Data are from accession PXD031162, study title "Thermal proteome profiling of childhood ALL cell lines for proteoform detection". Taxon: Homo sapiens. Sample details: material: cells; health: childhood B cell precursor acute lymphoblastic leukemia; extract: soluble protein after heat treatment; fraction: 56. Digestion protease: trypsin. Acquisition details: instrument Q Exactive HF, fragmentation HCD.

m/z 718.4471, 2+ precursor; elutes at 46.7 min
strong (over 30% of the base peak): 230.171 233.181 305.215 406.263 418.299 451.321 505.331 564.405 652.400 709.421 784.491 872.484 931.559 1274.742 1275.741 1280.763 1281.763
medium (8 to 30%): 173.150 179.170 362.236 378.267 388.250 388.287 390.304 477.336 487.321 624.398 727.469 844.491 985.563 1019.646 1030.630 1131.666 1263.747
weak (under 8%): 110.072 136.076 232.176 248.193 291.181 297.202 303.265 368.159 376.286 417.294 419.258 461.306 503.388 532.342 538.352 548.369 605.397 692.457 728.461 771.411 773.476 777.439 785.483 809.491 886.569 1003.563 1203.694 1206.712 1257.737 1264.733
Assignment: [TMTpro]-TVFGYLK[TMTpro]
Probability: 99%
Alternatives: none found
Modified residues: a TMTpro tag on the N-terminus and a TMTpro tag on K7; Elemental formula: C57[13C]14H112N10[15N]4O16; Error: +4.5 ppm; Explained intensity: 50%; Backbone bonds with an ion: 6 of 6; Protein: Sex comb on midleg-like protein 2 (SCML2, Q9UQR0); Residues: 408-414; Species: Homo sapiens; Neutral mass: 1434.880 Da; Residues whose order the peaks leave open: none
Ions assigned: 451.321 (y1), 406.263 (b1), 305.215 (whole tag), 505.331 (b2), 564.405 (y2), 872.484 (b5), 784.491 (y4), 931.559 (y5), 652.400 (b3), 709.421 (b4), 985.563 (b6), 844.491 (a5), 727.469 (y3), 477.336 (a2), 1030.630 (y6), 487.321 (b2-H2O), 378.267 (a1), 136.076 (imm Y), 368.159 (internal FGY)